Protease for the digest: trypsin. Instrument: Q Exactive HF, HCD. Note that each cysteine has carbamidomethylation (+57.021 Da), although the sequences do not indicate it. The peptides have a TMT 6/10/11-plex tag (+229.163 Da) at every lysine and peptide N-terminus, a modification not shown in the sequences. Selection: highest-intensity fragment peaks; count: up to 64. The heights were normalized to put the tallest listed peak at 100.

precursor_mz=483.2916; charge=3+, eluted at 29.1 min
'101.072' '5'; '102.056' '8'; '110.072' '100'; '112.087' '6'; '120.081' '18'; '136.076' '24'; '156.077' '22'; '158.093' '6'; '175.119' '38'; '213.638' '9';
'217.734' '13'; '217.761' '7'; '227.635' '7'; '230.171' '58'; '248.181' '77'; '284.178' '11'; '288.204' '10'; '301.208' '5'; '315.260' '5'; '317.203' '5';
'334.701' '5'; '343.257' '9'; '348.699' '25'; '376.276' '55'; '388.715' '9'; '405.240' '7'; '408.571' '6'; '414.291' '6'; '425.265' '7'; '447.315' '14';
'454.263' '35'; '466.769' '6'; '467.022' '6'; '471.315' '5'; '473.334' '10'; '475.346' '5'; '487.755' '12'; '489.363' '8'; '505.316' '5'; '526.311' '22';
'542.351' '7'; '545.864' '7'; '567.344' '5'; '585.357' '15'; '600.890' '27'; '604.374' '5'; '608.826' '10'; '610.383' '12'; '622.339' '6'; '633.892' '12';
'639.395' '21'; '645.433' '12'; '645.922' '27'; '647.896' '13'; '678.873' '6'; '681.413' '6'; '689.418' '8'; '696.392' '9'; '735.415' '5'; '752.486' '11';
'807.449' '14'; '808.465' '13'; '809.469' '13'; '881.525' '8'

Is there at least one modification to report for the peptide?
Modifications to report: none.

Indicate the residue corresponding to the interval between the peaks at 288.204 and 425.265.
The gap equals 137.061 and corresponds to histidine (H), which has a residue mass of 137.059.

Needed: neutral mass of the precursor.
Mass (neutral) 1446.853 Da, computed as (m/z − 1.00728) × 3.

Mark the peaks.
102.06 = Imm-E | 110.07 = Imm-H | 112.09 = Imm-R-NH3 | 158.09 = y1-NH3 | 175.12 = y1 | 227.64 = b2^2 | 230.17 = cleaved tag | 284.18 = b3^2 | 288.20 = y2 | 317.20 = b1 | 348.70 = b4^2 | 405.24 = b5^2 | 425.27 = y3 | 454.26 = b2 | 526.31 = y4 | 567.34 = b3 | 639.40 = y5 | 696.39 = b4 | 752.49 = y6 | 809.47 = b5 | 881.53 = y7

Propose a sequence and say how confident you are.
* SHLEIITHLR, probability 99%

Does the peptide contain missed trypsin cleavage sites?
Count: 0.

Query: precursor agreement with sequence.
We calculate m/z 483.2909, so the error is +1.4 ppm.

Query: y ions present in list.
y1, y2, y3, y4, y5, y6 and y7.